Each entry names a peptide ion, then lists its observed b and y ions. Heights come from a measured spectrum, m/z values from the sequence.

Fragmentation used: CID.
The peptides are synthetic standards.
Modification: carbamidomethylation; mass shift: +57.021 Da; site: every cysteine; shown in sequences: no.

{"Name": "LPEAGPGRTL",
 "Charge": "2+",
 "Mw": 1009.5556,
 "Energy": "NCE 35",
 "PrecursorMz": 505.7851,
 "mz_array": [211.1441, 233.1496, 272.1661, 300.6768, 340.1867, 389.2507, 389.7140, 411.2238, 440.2378, 446.2722, 449.2431, 468.2453, 543.3250, 600.3464, 671.3835, 778.4206, 800.4261, 879.4683, 897.4789],
 "intensity_array": [6, 2, 3, 3, 6, 2, 2, 6, 34, 3, 100, 6, 22, 28, 23, 2, 15, 3, 3],
 "ann": ["b2", "y2", "y5 2+", "y6 2+", "b3", "y3", "b8 2+", "b4", "b9 2+", "y4", "y9 2+", "b5", "y5", "y6", "y7", "b8", "y8", "b9", "y9"]}

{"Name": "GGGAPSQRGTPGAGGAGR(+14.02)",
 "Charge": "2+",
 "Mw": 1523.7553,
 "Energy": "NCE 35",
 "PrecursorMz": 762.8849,
 "mz_array": [243.1088, 317.1932, 340.1616, 374.2146, 427.1936, 431.2361, 435.2148, 483.7412, 485.7625, 502.2732, 512.2520, 547.7705, 549.7917, 555.2521, 559.2947, 576.2812, 593.3078, 604.7920, 640.3105, 641.8342, 656.3475, 668.8213, 677.3527, 705.8635, 711.3533, 734.3742, 757.3951, 768.3748, 814.4166, 869.4224, 966.4752, 970.5177, 1023.4966, 1094.5337, 1151.5552, 1208.5767, 1279.6138, 1282.6610, 1336.6353, 1353.6982],
 "intensity_array": [4, 1, 3, 5, 10, 11, 1, 4, 15, 9, 1, 6, 6, 5, 10, 4, 4, 15, 9, 57, 100, 6, 11, 20, 37, 25, 3, 3, 74, 59, 4, 2, 9, 25, 10, 19, 10, 1, 35, 13],
 "ann": ["b4", "y3", "b5", "y4", "b6", "y5", "b10 2+", "b11 2+", "y11 2+", "y6", "b12 2+", "b13 2+", "y12 2+", "b7", "y7", "b14 2+", "y13 2+", "b15 2+", "b16 2+", "y14 2+", "y8", "b17 2+", "y15 2+", "y16 2+", "b8", "y17 2+", "y9", "b9", "y10", "b10", "b11", "y11", "b12", "b13", "b14", "b15", "b16", "y14", "b17", "y15"]}

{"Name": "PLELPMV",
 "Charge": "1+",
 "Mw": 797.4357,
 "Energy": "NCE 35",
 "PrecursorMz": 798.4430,
 "mz_array": [249.1267, 340.1867, 346.1795, 453.2708, 459.2636, 550.3235, 588.3062, 681.3640],
 "intensity_array": [1, 36, 36, 100, 14, 10, 1, 34],
 "ann": ["y2", "b3", "y3", "b4", "y4", "b5", "y5", "b6"]}

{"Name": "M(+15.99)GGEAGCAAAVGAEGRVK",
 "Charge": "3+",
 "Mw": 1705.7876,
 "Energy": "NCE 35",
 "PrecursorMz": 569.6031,
 "mz_array": [205.0641, 262.0856, 358.7061, 391.1282, 402.2823, 408.2403, 443.7589, 459.3038, 462.1653, 479.2774, 514.7960, 588.3464, 594.8113, 623.3221, 658.8406, 659.3835, 716.4050, 723.3619, 731.3141, 751.8726, 780.3834, 815.4734, 821.2916, 892.3287],
 "intensity_array": [8, 5, 2, 10, 2, 3, 7, 3, 7, 3, 13, 3, 7, 100, 62, 47, 13, 38, 3, 55, 42, 3, 2, 5],
 "ann": ["b2", "b3", "y7 2+", "b4", "y3", "y8 2+", "y9 2+", "y4", "b5", "y10 2+", "y11 2+", "y5", "y12 2+", "y13 2+", "y14 2+", "y6", "y7", "y15 2+", "b16 2+", "y16 2+", "y17 2+", "y8", "b9", "b10"]}

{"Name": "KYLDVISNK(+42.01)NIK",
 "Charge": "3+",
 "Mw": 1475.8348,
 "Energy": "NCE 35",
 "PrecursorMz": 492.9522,
 "mz_array": [147.1128, 260.1969, 260.6419, 272.6763, 310.1761, 329.6978, 366.7182, 373.2138, 374.2398, 405.2496, 410.2342, 429.7558, 467.2556, 479.2900, 520.2766, 536.8035, 544.3453, 552.3084, 593.3455, 609.3299, 619.3450, 658.3882, 665.8719, 674.8772, 732.4291, 745.4203, 819.4611, 858.5043],
 "intensity_array": [3, 3, 1, 1, 1, 5, 40, 68, 10, 2, 25, 24, 4, 3, 7, 1, 12, 14, 1, 4, 100, 21, 24, 4, 34, 93, 2, 2],
 "ann": ["y1", "y2", "b4 2+", "y4 2+", "b5 2+", "y5 2+", "b6 2+", "y6 2+", "y3", "b3", "b7 2+", "y7 2+", "b8 2+", "y8 2+", "b4", "y9 2+", "y4", "b9 2+", "y10 2+", "b10 2+", "b5", "y5", "b11 2+", "y11 2+", "b6", "y6", "b7", "y7"]}

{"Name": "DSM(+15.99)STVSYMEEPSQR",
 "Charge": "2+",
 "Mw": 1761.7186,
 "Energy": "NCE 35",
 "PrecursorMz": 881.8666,
 "mz_array": [303.1775, 350.1017, 390.2096, 437.1337, 438.6976, 487.2623, 520.2293, 538.1813, 616.3049, 637.2498, 663.8033, 707.3194, 724.2818, 745.3475, 780.8371, 824.3531, 876.3880, 887.3452, 1018.3856, 1039.4513, 1126.4834, 1147.4282, 1225.5518, 1276.4708, 1326.5995, 1373.5236, 1413.6315, 1588.6141],
 "intensity_array": [1, 4, 2, 3, 1, 100, 7, 3, 45, 12, 3, 3, 10, 28, 7, 5, 11, 1, 11, 24, 74, 19, 19, 56, 3, 2, 6, 3],
 "ann": ["y2", "b3", "y3", "b4", "y7 2+", "y4", "y8 2+", "b5", "y5", "b6", "y11 2+", "y12 2+", "b7", "y6", "y13 2+", "y14 2+", "y7", "b8", "b9", "y8", "y9", "b10", "y10", "b11", "y11", "b12", "y12", "b14"]}

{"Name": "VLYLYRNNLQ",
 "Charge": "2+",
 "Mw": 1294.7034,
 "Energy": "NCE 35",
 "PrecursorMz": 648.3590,
 "mz_array": [213.1598, 260.1605, 374.2034, 376.2231, 460.7511, 461.7609, 488.2463, 489.3072, 518.7823, 542.2827, 575.3244, 598.8248, 644.3475, 652.3705, 807.4108, 808.4716, 920.4948, 922.5145, 1036.5575, 1083.5582, 1149.6415],
 "intensity_array": [12, 13, 4, 40, 5, 15, 9, 25, 19, 82, 54, 9, 4, 2, 81, 42, 37, 8, 21, 40, 100],
 "ann": ["b2", "y2", "y3", "b3", "y7 2+", "b7 2+", "y4", "b4", "b8 2+", "y8 2+", "b9 2+", "y9 2+", "y5", "b5", "y6", "b6", "y7", "b7", "b8", "y8", "b9"]}

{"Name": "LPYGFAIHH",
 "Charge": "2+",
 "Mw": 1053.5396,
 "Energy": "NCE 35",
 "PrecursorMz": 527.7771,
 "mz_array": [156.0768, 211.1441, 293.1357, 312.6663, 341.1770, 374.2074, 406.2197, 422.7086, 431.2289, 450.2423, 471.2350, 477.2568, 578.2973, 624.3253, 649.3344, 681.3467, 762.4185, 844.4100, 899.4774, 941.4628],
 "intensity_array": [5, 7, 3, 3, 2, 7, 5, 22, 5, 14, 100, 13, 3, 10, 5, 22, 4, 26, 21, 4],
 "ann": ["y1", "b2", "y2", "y5 2+", "y6 2+", "b3", "y3", "y7 2+", "b4", "b8 2+", "y8 2+", "y4", "b5", "y5", "b6", "y6", "b7", "y7", "b8", "y8"]}

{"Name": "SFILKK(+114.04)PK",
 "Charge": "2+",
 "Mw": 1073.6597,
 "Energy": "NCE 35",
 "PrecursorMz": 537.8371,
 "mz_array": [235.1077, 244.1656, 307.7029, 348.1918, 364.2449, 416.2580, 420.7869, 461.2758, 464.7844, 486.3035, 494.3211, 589.3708, 614.3984, 727.4825, 831.5087, 840.5665, 928.5615],
 "intensity_array": [56, 16, 5, 65, 12, 3, 100, 17, 1, 76, 15, 3, 85, 96, 22, 38, 2],
 "ann": ["b2", "y2", "y4 2+", "b3", "y5 2+", "b6 2+", "y6 2+", "b4", "b7 2+", "y3", "y7 2+", "b5", "y4", "y5", "b6", "y6", "b7"]}

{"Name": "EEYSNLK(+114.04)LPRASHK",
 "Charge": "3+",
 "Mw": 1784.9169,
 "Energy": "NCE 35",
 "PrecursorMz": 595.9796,
 "mz_array": [186.1055, 259.0925, 284.1717, 299.6746, 348.2010, 371.2037, 404.7430, 422.1558, 442.2408, 489.7300, 509.1878, 525.8120, 546.2720, 582.3540, 623.2308, 639.3755, 682.8915, 695.3947, 708.3675, 736.3148, 751.8835, 764.4232, 808.4788, 820.4130, 828.9445, 978.4527, 1091.5367],
 "intensity_array": [1, 7, 2, 3, 22, 3, 60, 2, 3, 5, 3, 100, 22, 38, 3, 63, 65, 5, 1, 5, 3, 65, 4, 31, 14, 2, 1],
 "ann": ["y3 2+", "b2", "y2", "y5 2+", "y6 2+", "y3", "y7 2+", "b3", "y4", "b7 2+", "b4", "y8 2+", "b8 2+", "y9 2+", "b5", "y10 2+", "y11 2+", "y6", "b11 2+", "b6", "b12 2+", "y12 2+", "y7", "b13 2+", "y13 2+", "b7", "b8"]}

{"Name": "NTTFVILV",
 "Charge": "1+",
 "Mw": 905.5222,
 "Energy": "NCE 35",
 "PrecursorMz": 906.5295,
 "mz_array": [443.3228, 464.2140, 563.2824, 590.3912, 676.3665, 691.4389, 789.4505],
 "intensity_array": [3, 3, 24, 1, 86, 1, 100],
 "ann": ["y4", "b4", "b5", "y5", "b6", "y6", "b7"]}

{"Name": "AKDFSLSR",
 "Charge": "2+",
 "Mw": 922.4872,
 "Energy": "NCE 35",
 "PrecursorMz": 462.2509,
 "mz_array": [175.1190, 200.1394, 262.1510, 275.1370, 315.1663, 362.6848, 375.2350, 426.7323, 549.2667, 609.3355, 662.3508, 724.3624, 749.3828],
 "intensity_array": [18, 18, 8, 4, 13, 2, 61, 24, 3, 33, 5, 100, 3],
 "ann": ["y1", "b2", "y2", "b5 2+", "b3", "y6 2+", "y3", "y7 2+", "b5", "y5", "b6", "y6", "b7"]}

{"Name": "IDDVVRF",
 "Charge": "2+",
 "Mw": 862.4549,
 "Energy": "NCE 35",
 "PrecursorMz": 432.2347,
 "mz_array": [166.0863, 229.1183, 322.1874, 344.1452, 349.6952, 421.2558, 443.2137, 520.3242, 542.2820, 635.3511, 698.3832, 750.3781],
 "intensity_array": [20, 46, 21, 20, 16, 52, 10, 17, 7, 100, 23, 25],
 "ann": ["y1", "b2", "y2", "b3", "b6 2+", "y3", "b4", "y4", "b5", "y5", "b6", "y6"]}